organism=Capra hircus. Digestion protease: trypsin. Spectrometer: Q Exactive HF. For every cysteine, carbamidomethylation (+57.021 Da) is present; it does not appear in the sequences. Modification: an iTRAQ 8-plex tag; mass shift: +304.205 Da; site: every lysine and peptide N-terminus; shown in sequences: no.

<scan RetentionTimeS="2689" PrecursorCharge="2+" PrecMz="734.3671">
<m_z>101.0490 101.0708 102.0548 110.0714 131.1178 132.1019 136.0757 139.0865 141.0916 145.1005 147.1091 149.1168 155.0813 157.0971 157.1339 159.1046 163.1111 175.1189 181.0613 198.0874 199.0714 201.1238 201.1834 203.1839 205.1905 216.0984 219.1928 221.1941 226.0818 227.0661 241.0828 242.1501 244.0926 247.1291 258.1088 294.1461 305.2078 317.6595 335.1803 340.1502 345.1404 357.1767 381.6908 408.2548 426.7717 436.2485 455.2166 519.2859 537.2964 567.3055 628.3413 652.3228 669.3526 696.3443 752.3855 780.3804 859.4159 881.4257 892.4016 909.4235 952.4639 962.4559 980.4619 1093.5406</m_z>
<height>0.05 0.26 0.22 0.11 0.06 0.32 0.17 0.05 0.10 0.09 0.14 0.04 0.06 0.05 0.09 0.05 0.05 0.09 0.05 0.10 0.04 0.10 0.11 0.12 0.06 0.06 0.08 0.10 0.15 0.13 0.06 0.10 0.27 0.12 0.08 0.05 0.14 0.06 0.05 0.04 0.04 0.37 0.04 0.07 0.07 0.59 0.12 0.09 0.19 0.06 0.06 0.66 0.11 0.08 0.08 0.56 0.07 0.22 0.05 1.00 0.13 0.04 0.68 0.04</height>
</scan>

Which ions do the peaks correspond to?
immonium Q 101.0708; immonium E 102.0548; y1 132.1019; internal DQ-CO 216.0984; internal IQ 242.1501; internal DQ 244.0926; y2 247.1291; internal QE 258.1088; intact tag 305.2078; internal TDQ 345.1404; y3-H2O 357.1767; a1 408.2548; b1 436.2485; b2-H2O 519.2859; b2 537.2964; b3 652.3228; a4 752.3855; b4 780.3804; a5 881.4257; b5-NH3 892.4016; b5 909.4235; a6 952.4639; b6-H2O 962.4559; b6 980.4619; b7 1093.5406

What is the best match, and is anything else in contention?
MTDQEAIQDL [0.99]

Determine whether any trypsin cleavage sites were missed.
None were missed.

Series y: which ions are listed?
y1 and y2.

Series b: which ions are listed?
b1, b2, b3, b4, b5, b6 and b7.